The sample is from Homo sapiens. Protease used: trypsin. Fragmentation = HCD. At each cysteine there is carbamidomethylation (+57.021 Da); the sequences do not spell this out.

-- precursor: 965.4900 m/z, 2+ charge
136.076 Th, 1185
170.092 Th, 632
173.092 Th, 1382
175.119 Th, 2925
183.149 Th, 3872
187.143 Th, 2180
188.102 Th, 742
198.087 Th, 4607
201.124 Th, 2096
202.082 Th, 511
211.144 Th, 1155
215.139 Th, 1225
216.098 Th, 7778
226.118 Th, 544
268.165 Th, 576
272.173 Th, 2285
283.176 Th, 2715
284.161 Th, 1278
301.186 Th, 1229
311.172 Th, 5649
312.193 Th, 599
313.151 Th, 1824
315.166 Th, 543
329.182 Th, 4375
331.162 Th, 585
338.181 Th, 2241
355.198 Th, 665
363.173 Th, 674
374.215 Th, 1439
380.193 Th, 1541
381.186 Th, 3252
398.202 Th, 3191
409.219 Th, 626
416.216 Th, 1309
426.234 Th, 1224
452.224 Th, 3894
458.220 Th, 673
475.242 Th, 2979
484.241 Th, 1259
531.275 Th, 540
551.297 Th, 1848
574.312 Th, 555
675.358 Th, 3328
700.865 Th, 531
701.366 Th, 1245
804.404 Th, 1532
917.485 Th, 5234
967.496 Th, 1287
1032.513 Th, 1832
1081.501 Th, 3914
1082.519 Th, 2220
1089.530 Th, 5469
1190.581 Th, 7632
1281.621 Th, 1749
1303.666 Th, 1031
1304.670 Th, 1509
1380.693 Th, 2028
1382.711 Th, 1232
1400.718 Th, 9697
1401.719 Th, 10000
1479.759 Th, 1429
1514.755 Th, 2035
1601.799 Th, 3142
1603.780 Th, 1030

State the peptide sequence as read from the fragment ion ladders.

Precursor m/z 965.4900, charge 2+, neutral mass 1928.965 Da.

Starting from water plus a proton (19.018), the y series reads from the C-terminus:
y1 175.119: +156.101 = R
y2 338.181: +163.062 = Y
y3 475.242: +137.061 = H
y4 574.312: +99.070 = V
y5 675.358: +101.046 = T
y6 804.404: +129.046 = E
y7 917.485: +113.081 = L/I
y8 1032.513: +115.028 = D
y9 1089.530: +57.017 = G
y10 1190.581: +101.051 = T
y11 1303.666: +113.085 = L/I
y12 1400.718: +97.052 = P
y13 1514.755: +114.037 = N
y14 1601.799: +87.044 = S
Interval from the last y ion to the full peptide (MH+): 328.17 = a gap, left open

b series | from N-terminus | start H+ (1.007):
b2 216.098: +215.091 = a gap consistent with N + T, or Q + S
b3 329.182: +113.084 = L/I
b4 416.216: +87.034 = S

Sequence with mass gaps: <215.091>LSNPLTGDLETVHYR. L stands for leucine or isoleucine, which have the same mass.

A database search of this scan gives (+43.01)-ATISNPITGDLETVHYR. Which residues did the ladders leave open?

(+43.01)-AT accounts for the 215.091 gap (calc. 215.091).
Total: 1928.959 Da calculated, 1928.965 Da from the precursor.

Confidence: confident, 99%
Peak identities:
immonium Y: 136.076
y1: 175.119
internal-PI-CO: 183.149
internal-TI-CO: 187.143
a2: 188.102
b2-H2O: 198.087
internal-IS: 201.124
internal-SN: 202.082
internal-PI: 211.144
internal-TI: 215.139
b2: 216.098
a3: 301.186
b3-H2O: 311.172
internal-PIT: 312.193
internal-ISN: 315.166
b3: 329.182
y2: 338.181
b4-H2O: 398.202
b4: 416.216
internal-NPIT: 426.234
y3-NH3: 458.220
y3: 475.242
internal-PITGD: 484.241
y4: 574.312
y5: 675.358
y12(2+): 700.865
y6: 804.404
y7: 917.485
y8: 1032.513
y9: 1089.530
y10: 1190.581
y11: 1303.666
y11 iso1: 1304.670
y12-H2O: 1382.711
y12: 1400.718
y12 iso1: 1401.719
y13: 1514.755
y14: 1601.799